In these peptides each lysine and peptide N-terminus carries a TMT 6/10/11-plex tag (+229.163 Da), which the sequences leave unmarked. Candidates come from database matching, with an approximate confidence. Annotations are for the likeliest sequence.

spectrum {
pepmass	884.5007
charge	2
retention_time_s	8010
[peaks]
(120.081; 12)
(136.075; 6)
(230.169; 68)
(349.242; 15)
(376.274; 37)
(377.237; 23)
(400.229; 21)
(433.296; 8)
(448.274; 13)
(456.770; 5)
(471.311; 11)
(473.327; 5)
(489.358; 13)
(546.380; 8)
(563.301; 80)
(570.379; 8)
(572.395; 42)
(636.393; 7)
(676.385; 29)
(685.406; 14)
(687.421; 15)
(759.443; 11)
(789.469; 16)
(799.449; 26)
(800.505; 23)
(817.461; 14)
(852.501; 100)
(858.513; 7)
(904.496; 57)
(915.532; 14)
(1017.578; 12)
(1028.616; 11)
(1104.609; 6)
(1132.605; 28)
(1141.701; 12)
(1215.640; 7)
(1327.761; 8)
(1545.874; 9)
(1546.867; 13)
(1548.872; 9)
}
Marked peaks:
- y1 +K, 376.274
- y2 +L, 489.358
- y3 +M[Oxidation], 636.393
- b1 +F, 377.237
- b2 +A, 448.274
- b3 +D, 563.301
- b4 +L, 676.385
- b5 +L, 789.469
- b6 +D, 904.496
- b7 +I, 1017.578
- b8 +D, 1132.605
- y3-64, 572.395
- y4-64, 687.421
- y5-64, 800.505
- y6-64, 915.532
- y7-64, 1028.616
- y8-64, 1141.701
- y10-64, 1327.761
- b9-64, 1215.640
- a1, 349.242
- a8, 1104.609
- precursor-64(2+), 852.501
- immonium F, 120.081
- intact tag, 230.169
Call: FADLLDIDM[Oxidation]LK - secure, 99%
Explained intensity: 79%
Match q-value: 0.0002
From protein: Uncharacterized protein, isoform A (Dmel\CG8034, Q9VWJ1)
Residues: 420-430
Neutral mass: 1766.987 Da

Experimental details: The sample analysed here came from Drosophila melanogaster. Sample details: run type: fraction series; strain: w1118; material: thorax (skeletal muscle), male; mixed conditions: age 1 week and 8 weeks; fraction: 2. The protease here was trypsin. The mass spectrometer used was Orbitrap Fusion, with HCD as the fragmentation method.